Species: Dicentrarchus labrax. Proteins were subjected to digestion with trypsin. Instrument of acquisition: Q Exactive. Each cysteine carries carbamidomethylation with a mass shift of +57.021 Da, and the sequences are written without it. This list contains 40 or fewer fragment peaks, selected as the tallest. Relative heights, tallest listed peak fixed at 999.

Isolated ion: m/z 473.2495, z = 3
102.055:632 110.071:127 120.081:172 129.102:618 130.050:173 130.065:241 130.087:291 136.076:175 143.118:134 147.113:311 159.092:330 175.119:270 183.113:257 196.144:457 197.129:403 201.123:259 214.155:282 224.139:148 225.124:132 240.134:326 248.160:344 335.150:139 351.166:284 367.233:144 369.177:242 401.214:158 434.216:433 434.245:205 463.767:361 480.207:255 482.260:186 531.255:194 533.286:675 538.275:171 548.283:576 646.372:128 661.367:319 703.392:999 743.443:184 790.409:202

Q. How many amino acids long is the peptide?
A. Length: 11 residues.

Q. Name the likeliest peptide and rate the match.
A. QKELEELNWTK
Conf.: firm, 99%

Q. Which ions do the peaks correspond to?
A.
- imm(E), 102.055
- b2-H2O²⁺, 120.081
- y1-H2O, 129.102
- y1-NH3, 130.087
- y1, 147.113
- imm(W), 159.092
- b2-NH3, 240.134
- y2, 248.160
- b3-NH3, 369.177
- b4-NH3, 482.260
- y4-NH3, 531.255
- y4, 548.283
- y5, 661.367
- y6, 790.409
Likely also present: QLGLVVCR, charge 2, m/z 472.77; its peaks: y1 175.119, y2 335.150, y3 434.216, y4 533.286, y5 646.372, y6 703.392